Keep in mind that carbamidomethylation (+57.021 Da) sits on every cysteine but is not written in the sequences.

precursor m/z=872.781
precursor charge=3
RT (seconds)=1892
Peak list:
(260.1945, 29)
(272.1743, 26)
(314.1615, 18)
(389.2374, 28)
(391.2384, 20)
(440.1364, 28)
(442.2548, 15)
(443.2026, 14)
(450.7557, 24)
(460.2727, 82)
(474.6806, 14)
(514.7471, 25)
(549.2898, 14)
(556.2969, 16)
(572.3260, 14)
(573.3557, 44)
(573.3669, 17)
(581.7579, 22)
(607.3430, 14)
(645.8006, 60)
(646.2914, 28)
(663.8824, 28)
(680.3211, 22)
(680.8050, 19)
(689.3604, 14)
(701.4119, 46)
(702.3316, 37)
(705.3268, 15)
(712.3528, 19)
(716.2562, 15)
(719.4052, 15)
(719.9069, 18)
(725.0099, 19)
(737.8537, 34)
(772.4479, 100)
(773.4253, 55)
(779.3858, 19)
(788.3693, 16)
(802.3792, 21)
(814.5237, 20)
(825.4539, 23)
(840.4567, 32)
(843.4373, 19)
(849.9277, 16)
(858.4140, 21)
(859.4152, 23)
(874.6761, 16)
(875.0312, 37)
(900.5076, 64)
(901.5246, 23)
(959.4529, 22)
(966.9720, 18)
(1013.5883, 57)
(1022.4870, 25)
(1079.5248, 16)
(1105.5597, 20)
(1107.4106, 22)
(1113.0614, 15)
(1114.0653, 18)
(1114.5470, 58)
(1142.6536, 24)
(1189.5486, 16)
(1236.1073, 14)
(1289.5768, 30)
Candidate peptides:
- KLEGDSTDLSDQIAELQAQIAELK with an M+1 precursor [85%]
Modified residues: none; Theoretical neutral mass: 2614.3338 Da; Taxon: Homo sapiens
Annotated peaks:
260.1945  y2
389.2374  y3
442.2548  y4-H2O
450.7557  y8^2
460.2727  y4
514.7471  b10-H2O^2
573.3557  y5
607.3430  y11^2
663.8824  y12^2
701.4119  y6
719.4052  y13-NH3^2
719.9069  y13-NH3^2 13C
772.4479  y7
858.4140  b16^2
900.5076  y8
959.4529  b9
1013.5883  y9
1114.0653  b21^2
1114.5470  y21-NH3^2
1289.5768  b12

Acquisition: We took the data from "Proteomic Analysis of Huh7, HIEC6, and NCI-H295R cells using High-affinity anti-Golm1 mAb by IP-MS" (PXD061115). In terms of species, the sample is from Homo sapiens. Recorded for this sample: strain: NCI-H295R; treatment: control IgG pull-down; extract: immunoprecipitation. Digestion: trypsin. Instrument: Bruker Daltonics timsTOF series.